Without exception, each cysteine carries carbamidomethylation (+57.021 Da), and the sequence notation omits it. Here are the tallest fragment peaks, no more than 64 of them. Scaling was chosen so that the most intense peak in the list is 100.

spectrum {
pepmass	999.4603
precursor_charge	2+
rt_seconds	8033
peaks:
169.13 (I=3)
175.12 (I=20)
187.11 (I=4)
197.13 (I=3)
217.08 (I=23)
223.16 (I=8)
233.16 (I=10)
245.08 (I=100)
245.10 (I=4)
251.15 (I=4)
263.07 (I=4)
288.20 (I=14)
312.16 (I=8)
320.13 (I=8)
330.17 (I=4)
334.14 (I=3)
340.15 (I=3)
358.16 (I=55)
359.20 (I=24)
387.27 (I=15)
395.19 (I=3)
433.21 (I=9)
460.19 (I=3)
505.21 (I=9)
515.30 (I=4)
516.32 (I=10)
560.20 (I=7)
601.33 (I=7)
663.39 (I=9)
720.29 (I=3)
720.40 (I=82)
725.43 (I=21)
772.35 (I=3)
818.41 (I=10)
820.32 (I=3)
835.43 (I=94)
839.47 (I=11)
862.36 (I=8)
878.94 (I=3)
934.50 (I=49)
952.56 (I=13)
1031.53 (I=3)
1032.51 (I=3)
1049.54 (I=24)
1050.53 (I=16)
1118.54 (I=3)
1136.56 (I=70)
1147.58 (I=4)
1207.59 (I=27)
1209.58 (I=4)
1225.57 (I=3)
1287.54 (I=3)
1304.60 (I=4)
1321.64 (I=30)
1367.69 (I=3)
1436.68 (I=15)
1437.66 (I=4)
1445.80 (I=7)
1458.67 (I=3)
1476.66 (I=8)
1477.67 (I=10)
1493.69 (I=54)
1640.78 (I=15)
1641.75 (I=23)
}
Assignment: DELFGDNASDVN[Deamidated]GFEVLR
Posterior probability: 99%
Chemical formula: C86H128N22O33
Monoisotopic mass: 1996.9014 Da
Precursor mass error: +2.3 ppm
Intensity explained: 77%
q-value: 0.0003
Source protein: Hemolysin-type calcium binding protein / bacteriocin (frpC, Q6ML14)
Taxon: Bdellovibrio bacteriovorus
Peak identities:
175.12,y(1)
217.08,a(2)
245.08,b(2)
288.20,y(2)
320.13,int FGD
330.17,a(3)
334.14,int GFE
340.15,b(3)-H2O
358.16,b(3)
387.27,y(3)
433.21,int LFGD
516.32,y(4)
663.39,y(5)
720.40,y(6)
818.41,y(7)-NH3
835.43,y(7)
862.36,b(8)
934.50,y(8)
1031.53,y(9)-H2O
1032.51,y(9)-NH3
1049.54,y(9)
1118.54,y(10)-H2O
1136.56,y(10)
1207.59,y(11)
1304.60,y(12)-NH3
1321.64,y(12)
1436.68,y(13)
1476.66,y(14)-NH3
1477.67,y(14)-NH3 M+1
1493.69,y(14)
1640.78,y(15)

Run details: Conditions of this sample: organism: Bdellovibrio bacteriovorus; material: cells; extract: whole cell extract; method: Q Exactive, HCD, 120 min gradient. enzyme=trypsin. The fragments were produced by HCD.